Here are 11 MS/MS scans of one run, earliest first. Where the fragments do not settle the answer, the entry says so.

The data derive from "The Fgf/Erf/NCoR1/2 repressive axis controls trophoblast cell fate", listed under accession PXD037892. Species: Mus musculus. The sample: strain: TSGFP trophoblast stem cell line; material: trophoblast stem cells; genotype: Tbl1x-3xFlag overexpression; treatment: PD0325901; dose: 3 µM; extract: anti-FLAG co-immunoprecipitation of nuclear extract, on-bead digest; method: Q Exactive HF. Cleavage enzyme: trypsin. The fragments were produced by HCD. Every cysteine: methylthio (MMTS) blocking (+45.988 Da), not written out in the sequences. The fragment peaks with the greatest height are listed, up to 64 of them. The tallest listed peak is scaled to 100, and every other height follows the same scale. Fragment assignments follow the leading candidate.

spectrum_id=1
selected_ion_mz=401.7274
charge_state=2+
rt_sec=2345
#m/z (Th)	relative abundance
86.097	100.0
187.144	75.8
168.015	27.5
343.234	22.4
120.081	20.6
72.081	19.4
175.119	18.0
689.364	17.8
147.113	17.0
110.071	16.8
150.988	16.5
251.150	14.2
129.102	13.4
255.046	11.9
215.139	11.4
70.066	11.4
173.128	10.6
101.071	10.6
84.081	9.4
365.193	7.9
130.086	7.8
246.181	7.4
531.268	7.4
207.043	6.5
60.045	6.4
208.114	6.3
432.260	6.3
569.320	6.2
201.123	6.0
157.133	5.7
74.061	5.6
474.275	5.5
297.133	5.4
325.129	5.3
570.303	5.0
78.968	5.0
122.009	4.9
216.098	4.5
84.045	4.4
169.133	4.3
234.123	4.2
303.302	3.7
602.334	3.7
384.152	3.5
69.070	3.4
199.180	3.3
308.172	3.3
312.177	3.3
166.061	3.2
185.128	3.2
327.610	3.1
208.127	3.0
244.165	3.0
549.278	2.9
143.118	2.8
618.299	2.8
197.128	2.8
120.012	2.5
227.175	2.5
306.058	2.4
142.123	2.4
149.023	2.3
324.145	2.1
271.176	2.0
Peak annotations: immonium S 60.045 | immonium P 70.066 | immonium V 72.081 | immonium Q-NH3 84.045 | immonium K-NH3 84.081 | immonium L/I 86.097 | immonium Q 101.071 | y1-H2O 129.102 | y1-NH3 130.086 | y1 147.113 | a2 173.128 | b2 201.123 | y2 246.181 | y3 343.234 | y4 474.275 | y5 602.334 | y6 689.364
Assignment: ISQMPVK [99%]
Elemental formula: C35H63N9O10S
Residues whose order the peaks leave open: none

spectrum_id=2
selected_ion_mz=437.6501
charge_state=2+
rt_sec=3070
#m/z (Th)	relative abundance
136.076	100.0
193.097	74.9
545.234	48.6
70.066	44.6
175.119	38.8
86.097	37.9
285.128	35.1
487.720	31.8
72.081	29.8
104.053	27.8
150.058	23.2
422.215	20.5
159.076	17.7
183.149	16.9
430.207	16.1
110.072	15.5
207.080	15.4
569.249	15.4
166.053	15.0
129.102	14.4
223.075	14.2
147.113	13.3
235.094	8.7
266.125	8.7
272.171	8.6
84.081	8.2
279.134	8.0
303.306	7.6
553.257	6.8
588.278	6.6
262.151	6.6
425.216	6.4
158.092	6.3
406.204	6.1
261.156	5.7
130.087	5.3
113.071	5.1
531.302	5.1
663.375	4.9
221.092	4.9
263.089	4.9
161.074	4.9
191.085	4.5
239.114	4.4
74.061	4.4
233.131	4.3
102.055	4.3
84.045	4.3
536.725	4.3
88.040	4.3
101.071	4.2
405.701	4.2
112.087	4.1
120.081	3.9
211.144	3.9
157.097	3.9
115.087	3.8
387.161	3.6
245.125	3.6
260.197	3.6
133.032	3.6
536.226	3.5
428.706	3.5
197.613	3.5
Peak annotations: immonium K-NH3 84.081 | immonium D 88.040 | immonium M 104.053 | y1-H2O 129.102 | y1-NH3 130.087 | y1 147.113 | a2 191.085 | y2 261.156
Assignment: MSCMDNK [75%]; else anything else [25%]

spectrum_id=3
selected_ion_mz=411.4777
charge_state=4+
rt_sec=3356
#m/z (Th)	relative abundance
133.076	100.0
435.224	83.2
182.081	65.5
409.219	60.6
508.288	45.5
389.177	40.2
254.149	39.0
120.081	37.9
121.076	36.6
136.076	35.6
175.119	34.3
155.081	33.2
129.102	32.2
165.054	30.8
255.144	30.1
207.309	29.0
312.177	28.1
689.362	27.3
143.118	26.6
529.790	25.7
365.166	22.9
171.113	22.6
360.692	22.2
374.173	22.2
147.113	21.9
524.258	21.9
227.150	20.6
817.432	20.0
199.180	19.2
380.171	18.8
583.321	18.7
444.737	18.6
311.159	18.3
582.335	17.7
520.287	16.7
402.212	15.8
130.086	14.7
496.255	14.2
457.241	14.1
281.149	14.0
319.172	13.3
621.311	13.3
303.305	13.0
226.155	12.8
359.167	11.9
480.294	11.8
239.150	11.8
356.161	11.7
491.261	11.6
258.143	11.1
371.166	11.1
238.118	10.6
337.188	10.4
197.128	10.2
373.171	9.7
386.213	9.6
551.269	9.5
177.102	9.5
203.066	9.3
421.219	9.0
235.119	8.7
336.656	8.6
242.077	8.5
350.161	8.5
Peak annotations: y1-H2O 129.102 | y1-NH3 130.086 | y1 147.113 | a2 199.180 | y2-H2O 258.143 | y6++ 360.692 | y7++ 409.219 | y8++ 444.737 | y10++ 529.790 | y5 583.321 | y7 817.432
Assignment: LIDSGVGLAPHHAVEK [90%]
Elemental formula: C73H119N21O22
Residues whose order the peaks leave open: L1-V6, G7-L8, H12-E15

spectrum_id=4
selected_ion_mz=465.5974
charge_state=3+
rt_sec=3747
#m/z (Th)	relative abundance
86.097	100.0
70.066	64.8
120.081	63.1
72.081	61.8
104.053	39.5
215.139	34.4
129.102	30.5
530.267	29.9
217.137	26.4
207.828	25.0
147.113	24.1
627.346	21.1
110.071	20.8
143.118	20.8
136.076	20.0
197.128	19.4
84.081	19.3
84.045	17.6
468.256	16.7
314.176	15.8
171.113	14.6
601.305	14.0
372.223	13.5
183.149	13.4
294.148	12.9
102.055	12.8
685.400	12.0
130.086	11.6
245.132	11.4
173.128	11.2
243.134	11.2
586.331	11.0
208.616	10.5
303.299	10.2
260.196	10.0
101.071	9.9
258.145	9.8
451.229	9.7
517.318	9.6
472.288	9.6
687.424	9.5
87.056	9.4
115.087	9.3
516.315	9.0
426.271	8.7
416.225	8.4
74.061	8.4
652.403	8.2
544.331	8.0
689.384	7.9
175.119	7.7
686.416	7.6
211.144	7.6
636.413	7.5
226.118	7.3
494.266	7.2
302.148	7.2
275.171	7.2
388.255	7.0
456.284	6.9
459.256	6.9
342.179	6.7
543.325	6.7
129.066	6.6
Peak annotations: immonium P 70.066 | immonium V 72.081 | immonium K-NH3 84.081 | immonium L/I 86.097 | y1 175.119 | y4++ 208.616 | y3-NH3 302.148 | y4 416.225 | b4 456.284 | y6 530.267 | y7 601.305 | b6 652.403
Assignment: KLVDPVAAAGGPGSR [85%]; else anything else [15%]
Elemental formula: C60H103N19O19
Residues whose order the peaks leave open: K1-D4, P5-V6, P12-S14

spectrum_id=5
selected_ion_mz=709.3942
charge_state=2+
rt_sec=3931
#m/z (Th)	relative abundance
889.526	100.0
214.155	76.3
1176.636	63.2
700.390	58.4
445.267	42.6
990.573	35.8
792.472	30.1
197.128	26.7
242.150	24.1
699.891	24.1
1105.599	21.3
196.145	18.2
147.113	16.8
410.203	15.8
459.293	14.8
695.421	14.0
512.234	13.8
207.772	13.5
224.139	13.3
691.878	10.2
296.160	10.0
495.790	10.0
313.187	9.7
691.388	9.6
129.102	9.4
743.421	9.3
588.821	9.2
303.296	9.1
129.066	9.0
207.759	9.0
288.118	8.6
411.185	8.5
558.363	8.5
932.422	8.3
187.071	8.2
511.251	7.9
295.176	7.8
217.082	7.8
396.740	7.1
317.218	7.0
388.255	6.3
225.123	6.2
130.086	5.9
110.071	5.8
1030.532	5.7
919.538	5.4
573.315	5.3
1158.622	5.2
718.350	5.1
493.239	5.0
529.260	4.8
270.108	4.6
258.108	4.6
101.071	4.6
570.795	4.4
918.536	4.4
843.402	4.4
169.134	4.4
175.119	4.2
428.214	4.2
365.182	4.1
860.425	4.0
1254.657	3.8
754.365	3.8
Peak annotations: a1 101.071 | immonium H 110.071 | internal AG 129.066 | y1-H2O 129.102 | y1-NH3 130.086 | y1 147.113 | internal AD 187.071 | a2 214.155 | internal DT 217.082 | b2-H2O 224.139 | b2-NH3 225.123 | b2 242.150 | internal ADT-H2O 270.108 | internal ADT 288.118 | b3-H2O 295.176 | b3-NH3 296.160 | b3 313.187 | y3 317.218 | y4 388.255 | y8++ 396.740 | b4-H2O 410.203 | b4-NH3 411.185 | b4 428.214 | y9++ 445.267 | y5 459.293 | y10++ 495.790 | b5-H2O 511.251 | b5-NH3 512.234 | b5 529.260 | y6 558.363 | b12-H2O++ 570.795 | internal PPHVAA 573.315 | y12++ 588.821 | y7 695.421 | parent-H2O++ 700.390 | y8 792.472 | b8-NH3 843.402 | b8 860.425 | y9 889.526 | y10 990.573 | b10 1030.532 | y11 1105.599 | y12-H2O 1158.622 | y12 1176.636 | b13-NH3 1254.657
Assignment: QIADTPPHVAAGLK [99%]
Elemental formula: C63H104N18O19
Residues whose order the peaks leave open: Q1-I2, G12-L13

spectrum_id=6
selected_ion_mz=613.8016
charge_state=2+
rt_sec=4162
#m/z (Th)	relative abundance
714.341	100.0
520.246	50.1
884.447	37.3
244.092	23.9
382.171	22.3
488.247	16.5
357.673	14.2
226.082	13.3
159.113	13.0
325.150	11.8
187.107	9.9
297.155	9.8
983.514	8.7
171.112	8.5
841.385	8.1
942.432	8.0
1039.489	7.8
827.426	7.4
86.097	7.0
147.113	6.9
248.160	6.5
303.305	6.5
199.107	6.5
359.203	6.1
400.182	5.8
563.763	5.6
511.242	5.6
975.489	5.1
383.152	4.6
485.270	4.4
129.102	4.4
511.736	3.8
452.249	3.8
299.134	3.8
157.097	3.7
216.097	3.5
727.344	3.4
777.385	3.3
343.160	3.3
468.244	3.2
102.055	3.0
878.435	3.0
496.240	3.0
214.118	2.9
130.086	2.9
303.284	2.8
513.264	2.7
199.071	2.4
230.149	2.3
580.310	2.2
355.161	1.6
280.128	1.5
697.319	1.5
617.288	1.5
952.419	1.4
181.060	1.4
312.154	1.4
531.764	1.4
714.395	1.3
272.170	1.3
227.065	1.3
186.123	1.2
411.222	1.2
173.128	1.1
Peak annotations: immonium L/I 86.097 | a1 102.055 | internal VG-CO 129.102 | internal VG 157.097 | internal GL 171.112 | internal NV-CO 186.123 | internal NV 214.118 | a2 216.097 | b2-H2O 226.082 | b2-NH3 227.065 | b2 244.092 | y2 272.170 | b3-H2O 325.150 | b3 343.160 | y6++ 357.673 | y3 359.203 | b4-H2O 382.171 | b4-NH3 383.152 | b4 400.182 | a5 485.270 | y4 488.247 | b5-NH3 496.240 | b5 513.264 | y5 617.288 | y6-NH3 697.319 | y6 714.341 | y7 827.426 | y8 884.447 | y9 983.514
Assignment: ENVGLPEESPR [99%]
Elemental formula: C51H83N15O20
Residues whose order the peaks leave open: E1-N2, P10-R11

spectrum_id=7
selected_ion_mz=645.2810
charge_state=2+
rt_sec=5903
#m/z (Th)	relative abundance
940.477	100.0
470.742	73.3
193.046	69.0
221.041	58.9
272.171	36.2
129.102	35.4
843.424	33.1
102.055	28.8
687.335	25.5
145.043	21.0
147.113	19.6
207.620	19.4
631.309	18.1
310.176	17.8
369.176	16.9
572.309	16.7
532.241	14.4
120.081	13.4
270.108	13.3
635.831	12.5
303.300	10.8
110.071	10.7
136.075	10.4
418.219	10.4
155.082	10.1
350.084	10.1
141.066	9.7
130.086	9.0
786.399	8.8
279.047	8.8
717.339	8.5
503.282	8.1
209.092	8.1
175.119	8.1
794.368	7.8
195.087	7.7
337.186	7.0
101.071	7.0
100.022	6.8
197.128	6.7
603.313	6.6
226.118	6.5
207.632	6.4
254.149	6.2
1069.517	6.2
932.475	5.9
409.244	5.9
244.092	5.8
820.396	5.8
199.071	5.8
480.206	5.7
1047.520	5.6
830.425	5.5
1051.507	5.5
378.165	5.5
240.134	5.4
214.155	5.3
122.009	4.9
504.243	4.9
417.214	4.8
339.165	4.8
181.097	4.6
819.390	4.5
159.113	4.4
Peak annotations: immonium E 102.055 | y1-H2O 129.102 | y1-NH3 130.086 | immonium Y 136.075 | y1 147.113 | internal PG 155.082 | a2 193.046 | b2 221.041 | internal PGV 254.149 | internal CE 279.047 | y2 310.176 | b3 350.084 | internal PGVD 369.176 | internal VDY 378.165 | y3 409.244 | y8++ 470.742 | internal PGVDY 532.241 | y4 572.309 | internal PGVDYV 631.309 | y5 687.335 | y6 786.399 | y7 843.424 | y8 940.477 | y9-H2O 1051.507 | y9 1069.517
Assignment: ACEPGVDYVYK [99%]
Elemental formula: C57H84N12O18S2
Residues whose order the peaks leave open: A1-C2

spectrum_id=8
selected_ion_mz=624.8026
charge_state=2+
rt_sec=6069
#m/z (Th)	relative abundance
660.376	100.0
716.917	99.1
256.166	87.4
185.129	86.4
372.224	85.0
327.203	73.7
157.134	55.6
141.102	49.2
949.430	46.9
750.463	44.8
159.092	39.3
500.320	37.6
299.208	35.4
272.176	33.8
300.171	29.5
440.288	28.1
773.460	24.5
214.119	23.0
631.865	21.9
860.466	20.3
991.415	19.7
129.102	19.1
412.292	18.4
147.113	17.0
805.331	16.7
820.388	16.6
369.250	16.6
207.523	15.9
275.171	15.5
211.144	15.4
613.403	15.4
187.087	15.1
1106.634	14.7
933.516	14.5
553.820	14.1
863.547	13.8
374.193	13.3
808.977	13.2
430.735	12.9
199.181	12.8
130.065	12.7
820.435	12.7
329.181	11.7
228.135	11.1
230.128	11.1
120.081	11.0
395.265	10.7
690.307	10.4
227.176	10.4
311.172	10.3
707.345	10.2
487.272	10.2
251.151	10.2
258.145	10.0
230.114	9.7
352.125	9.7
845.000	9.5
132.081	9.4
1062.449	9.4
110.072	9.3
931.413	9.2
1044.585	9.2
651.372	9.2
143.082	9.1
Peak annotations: y1-H2O 129.102 | y1 147.113 | immonium W 159.092 | y2-NH3 258.145 | a2 272.176 | y2 275.171 | b2 300.171 | y4-H2O 487.272 | y7 820.388 | y8-H2O 931.413 | y8 949.430
Assignment: LWEAEDMVQK [90%]
Elemental formula: C55H85N13O18S
Residues whose order the peaks leave open: L1-W2, A4-V8
Probable second peptide in the scan: LAAAILGGVDQIHIKPGAK, 3+, precursor 624.71. Ions: b2 185.129 | b3 256.166 | b4 327.203 | y4 372.224 | b5 440.288 | y5 500.320 | y6 613.403 | y7 750.463 | y8 863.547 | y10 1106.634

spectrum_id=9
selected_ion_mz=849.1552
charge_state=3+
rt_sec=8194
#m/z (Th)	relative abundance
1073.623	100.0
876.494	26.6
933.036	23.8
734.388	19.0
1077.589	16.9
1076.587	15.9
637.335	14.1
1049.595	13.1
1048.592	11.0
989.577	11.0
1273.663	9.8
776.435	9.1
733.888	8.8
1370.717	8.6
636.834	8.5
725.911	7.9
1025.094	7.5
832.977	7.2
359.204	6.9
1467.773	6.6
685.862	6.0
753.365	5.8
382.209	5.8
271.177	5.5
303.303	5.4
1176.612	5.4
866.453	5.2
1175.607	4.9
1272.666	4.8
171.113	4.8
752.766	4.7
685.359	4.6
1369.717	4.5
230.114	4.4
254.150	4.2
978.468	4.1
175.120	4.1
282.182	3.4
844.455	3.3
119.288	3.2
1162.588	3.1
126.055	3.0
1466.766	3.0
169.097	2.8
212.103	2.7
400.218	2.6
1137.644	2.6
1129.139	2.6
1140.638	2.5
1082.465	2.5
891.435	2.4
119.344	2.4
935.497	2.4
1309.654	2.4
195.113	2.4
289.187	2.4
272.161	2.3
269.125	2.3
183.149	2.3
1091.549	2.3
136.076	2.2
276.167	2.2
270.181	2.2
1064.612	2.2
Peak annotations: internal PA 169.097 | b2 171.113 | y1 175.120 | internal TQ-H2O 212.103 | internal TQ 230.114 | b3-H2O 254.150 | internal VLG 270.181 | b3 272.161 | internal PAL 282.182 | b4-H2O 382.209 | b4 400.218 | y15++ 725.911 | y16++ 776.435 | y17++ 832.977 | y18++ 876.494 | y19++ 933.036 | y20++ 989.577 | y21++ 1025.094 | y22-H2O++ 1064.612 | y22++ 1073.623 | y23-NH3++ 1129.139 | y23++ 1137.644 | y12 1140.638
Assignment: LGTQPALLSITPGRPSGSSVLGPLAR [90%]
Elemental formula: C112H193N33O34
Residues whose order the peaks leave open: L1-G2, P12-R14, P15-A25
Probable second peptide in the scan: RNPNAAELPLPPPPSFPTIGAETR, 3+, precursor 848.12. Ions: y2 276.167 | b7 753.365 | y8 844.455 | b8 866.453 | b10 1076.587 | y11 1175.607 | y12 1272.666 | y13 1369.717 | y14 1466.766

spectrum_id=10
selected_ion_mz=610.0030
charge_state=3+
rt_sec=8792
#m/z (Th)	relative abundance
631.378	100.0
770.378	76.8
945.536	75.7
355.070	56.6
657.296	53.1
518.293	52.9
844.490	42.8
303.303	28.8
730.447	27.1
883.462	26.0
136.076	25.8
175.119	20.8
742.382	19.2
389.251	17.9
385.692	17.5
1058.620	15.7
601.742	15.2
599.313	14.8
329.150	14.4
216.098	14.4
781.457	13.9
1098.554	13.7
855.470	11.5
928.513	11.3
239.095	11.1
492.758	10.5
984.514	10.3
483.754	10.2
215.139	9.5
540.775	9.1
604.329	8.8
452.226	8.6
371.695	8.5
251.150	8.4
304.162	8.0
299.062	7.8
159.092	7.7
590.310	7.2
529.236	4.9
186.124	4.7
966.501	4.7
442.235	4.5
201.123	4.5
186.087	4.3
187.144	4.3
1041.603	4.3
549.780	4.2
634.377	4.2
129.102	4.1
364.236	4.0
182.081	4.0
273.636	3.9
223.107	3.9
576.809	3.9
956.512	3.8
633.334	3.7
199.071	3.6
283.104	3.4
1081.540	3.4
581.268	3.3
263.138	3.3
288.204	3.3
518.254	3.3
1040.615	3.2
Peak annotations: y1 175.119 | y3-H2O++ 186.124 | internal LT-CO 187.144 | internal LT 215.139 | internal TN 216.098 | y2 288.204 | b5++ 329.150 | b6++ 385.692 | y3 389.251 | b7++ 442.235 | b8-H2O++ 483.754 | b8++ 492.758 | y4 518.293 | b4 529.236 | b9-H2O++ 540.775 | b9++ 549.780 | b10-H2O++ 590.310 | b10++ 599.313 | parent-NH3+++ 604.329 | y5 631.378 | b5 657.296 | y6 730.447 | a6 742.382 | b6 770.378 | y7 844.490 | a7 855.470 | b7 883.462 | y8-NH3 928.513 | y8 945.536 | a8 956.512 | b8-H2O 966.501 | b8 984.514 | y9-H2O 1040.615 | y9-NH3 1041.603 | y9 1058.620 | b9 1098.554
Assignment: QRDEQLLTNVLETLR [99%]
Elemental formula: C77H134N24O27
Residues whose order the peaks leave open: Q1-E4

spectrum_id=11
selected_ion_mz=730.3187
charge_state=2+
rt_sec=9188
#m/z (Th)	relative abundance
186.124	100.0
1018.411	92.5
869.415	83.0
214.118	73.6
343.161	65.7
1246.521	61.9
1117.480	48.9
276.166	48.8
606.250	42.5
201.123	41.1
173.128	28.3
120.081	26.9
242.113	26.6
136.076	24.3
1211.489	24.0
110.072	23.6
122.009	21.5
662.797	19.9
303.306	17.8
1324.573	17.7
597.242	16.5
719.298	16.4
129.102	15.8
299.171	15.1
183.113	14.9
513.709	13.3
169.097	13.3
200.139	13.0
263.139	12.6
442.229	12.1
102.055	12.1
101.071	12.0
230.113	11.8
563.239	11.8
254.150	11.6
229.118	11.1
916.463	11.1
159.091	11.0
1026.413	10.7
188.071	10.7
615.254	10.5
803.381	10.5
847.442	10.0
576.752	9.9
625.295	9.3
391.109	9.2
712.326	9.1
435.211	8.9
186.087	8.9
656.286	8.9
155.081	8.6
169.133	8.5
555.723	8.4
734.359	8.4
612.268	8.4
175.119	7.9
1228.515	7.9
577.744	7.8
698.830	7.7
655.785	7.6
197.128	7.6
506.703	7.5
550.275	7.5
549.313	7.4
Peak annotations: immonium E 102.055 | immonium F 120.081 | y1 175.119 | a2 186.124 | internal VE-CO 201.123 | b2 214.118 | internal VE 229.118 | y2 276.166 | b3 343.161 | y7++ 435.211 | b4 442.229 | y10-NH3++ 615.254 | y5 625.295 | y7 869.415 | y8 1018.411 | y9 1117.480 | y10-H2O 1228.515 | y10 1246.521
Assignment: NVEVCPFSFDTR [99%]
Elemental formula: C63H94N16O20S2
Residues whose order the peaks leave open: N1-V2, P6-F7, S8-D10